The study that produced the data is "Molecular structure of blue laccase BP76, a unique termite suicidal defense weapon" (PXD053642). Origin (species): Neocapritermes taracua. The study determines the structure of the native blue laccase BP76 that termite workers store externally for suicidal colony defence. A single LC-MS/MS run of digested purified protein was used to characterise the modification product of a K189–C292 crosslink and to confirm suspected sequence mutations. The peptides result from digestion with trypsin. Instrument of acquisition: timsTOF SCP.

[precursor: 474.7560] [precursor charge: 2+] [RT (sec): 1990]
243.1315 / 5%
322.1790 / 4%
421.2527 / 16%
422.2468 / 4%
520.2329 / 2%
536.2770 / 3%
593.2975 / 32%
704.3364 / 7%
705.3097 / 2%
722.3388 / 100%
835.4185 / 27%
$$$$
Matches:
  ILEGDVFR, high, 99%
Mods: none
Molecular formula: C43H69N11O13
Theoretical neutral mass: 947.5076 Da
Matched intensity: 91%
Backbone bonds with an ion: 5 of 7
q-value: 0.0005
From protein: Laccase BP76 (A0A0S3AND7)
Location: 161-168
Interpreted peaks: 243.1315: int. LE; 421.2527: y3; 536.2770: y4; 593.2975: y5; 705.3097: y6-NH3; 722.3388: y6; 835.4185: y7